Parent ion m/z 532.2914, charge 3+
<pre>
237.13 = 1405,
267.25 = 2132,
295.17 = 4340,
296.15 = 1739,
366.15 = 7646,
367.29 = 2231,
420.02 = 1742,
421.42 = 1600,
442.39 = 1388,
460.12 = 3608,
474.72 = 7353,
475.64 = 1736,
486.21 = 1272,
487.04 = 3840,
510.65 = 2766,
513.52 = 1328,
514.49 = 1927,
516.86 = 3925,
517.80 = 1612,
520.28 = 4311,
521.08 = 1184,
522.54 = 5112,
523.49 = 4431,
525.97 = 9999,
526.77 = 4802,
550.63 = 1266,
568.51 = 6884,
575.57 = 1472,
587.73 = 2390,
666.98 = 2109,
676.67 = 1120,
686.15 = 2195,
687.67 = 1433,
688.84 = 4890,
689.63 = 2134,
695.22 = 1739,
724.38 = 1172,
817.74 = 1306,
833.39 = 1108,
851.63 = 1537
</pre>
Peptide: ATSSIYPLQNVFVR [0.90]
Monoisotopic mass: 1593.8515 Da
Precursor mass error: +0.6 ppm
Bond coverage: 5 of 13
Observed mass: 1593.852 Da
Matched peaks: 421.42 y3; 460.12 b5; 487.04 y8²⁺; 520.28 y4; 568.51 y9²⁺; 587.73 b11²⁺; 833.39 b8

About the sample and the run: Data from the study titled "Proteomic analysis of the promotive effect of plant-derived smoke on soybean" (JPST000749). Conditions of this sample: organism: Glycine max (soybean). The digest was prepared with trypsin. What were the spectra measured on? LTQ Orbitrap. Low-resolution MS/MS; allow 0.5 m/z on fragment masses.